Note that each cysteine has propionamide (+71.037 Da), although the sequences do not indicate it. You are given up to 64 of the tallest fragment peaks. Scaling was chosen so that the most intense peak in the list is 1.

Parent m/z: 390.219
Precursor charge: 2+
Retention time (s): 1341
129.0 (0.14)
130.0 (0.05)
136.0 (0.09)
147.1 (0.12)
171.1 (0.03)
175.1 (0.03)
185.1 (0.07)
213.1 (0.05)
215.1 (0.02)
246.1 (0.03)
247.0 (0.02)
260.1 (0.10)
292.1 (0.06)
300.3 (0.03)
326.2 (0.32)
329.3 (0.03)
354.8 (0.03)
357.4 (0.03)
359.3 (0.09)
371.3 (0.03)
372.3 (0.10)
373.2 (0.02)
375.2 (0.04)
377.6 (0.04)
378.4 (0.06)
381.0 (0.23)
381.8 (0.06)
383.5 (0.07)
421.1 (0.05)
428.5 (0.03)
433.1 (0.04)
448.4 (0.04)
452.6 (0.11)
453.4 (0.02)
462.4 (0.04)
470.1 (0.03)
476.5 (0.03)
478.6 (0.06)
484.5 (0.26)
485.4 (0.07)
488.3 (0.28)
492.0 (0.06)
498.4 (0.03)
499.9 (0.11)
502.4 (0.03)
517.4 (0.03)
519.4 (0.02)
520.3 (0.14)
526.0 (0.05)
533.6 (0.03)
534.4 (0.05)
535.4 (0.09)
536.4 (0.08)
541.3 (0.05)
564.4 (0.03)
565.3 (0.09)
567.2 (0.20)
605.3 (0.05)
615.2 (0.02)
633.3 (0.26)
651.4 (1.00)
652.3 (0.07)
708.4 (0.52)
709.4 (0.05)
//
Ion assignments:
m/z 147.1: y1 +K
m/z 260.1: y2 +I
m/z 359.3: y3 +V
m/z 488.3: y4 +E
m/z 651.4: y5 +Y
m/z 326.2: y5²⁺
m/z 708.4: y6 +G
m/z 129.0: b2 +AG
m/z 292.1: b3 +Y
m/z 421.1: b4 +E
m/z 520.3: b5 +V
m/z 633.3: b6 +I
m/z 136.0: Y immonium
m/z 652.3: y5 iso1
m/z 709.4: y6 iso1
Best hit: AGYEVIK, probability 0.99
Modifications: none; Molecular formula: C36H58N8O11; Calculated monoisotopic mass: 778.4225 Da; Share of listed intensity explained: 54%; Bonds covered: 6 of 6; Neutral mass: 778.423 Da; Order not fixed by the main ion series: none

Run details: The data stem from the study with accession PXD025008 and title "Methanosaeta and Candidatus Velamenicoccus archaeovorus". Cleavage enzyme: trypsin. Data were collected with CID fragmentation on LTQ Orbitrap Velos. The fragment scans are low resolution (about ±0.5 m/z).